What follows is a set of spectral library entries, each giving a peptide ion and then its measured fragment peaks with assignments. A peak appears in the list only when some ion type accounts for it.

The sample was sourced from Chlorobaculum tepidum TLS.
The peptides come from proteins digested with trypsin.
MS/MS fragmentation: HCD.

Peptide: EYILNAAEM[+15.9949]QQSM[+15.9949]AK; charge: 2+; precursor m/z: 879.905
186.088 [79] "int. NA"
228.135 [171] "int. LN"
265.118 [782] "a2"
275.102 [260] "b2-H2O"
293.113 [999] "b2"
299.171 [124] "int. LNA"
365.186 [96] "y3"
388.187 [160] "b3-H2O"
388.217 [119] "y4-CH4SO"
406.197 [199] "b3"
452.217 [196] "y4"
516.280 [62] "y5-CH4SO"
644.335 [94] "y6-CH4SO"
686.349 [90] "b6-H2O"
791.374 [92] "y7-CH4SO"
855.367 [93] "y7"
920.415 [122] "y8-CH4SO"
991.454 [204] "y9-CH4SO"
1055.458 [114] "y9"
1062.488 [169] "y10-CH4SO"
1176.530 [250] "y11-CH4SO"
1240.524 [124] "y11"
1289.612 [124] "y12-CH4SO"
Conf.: confident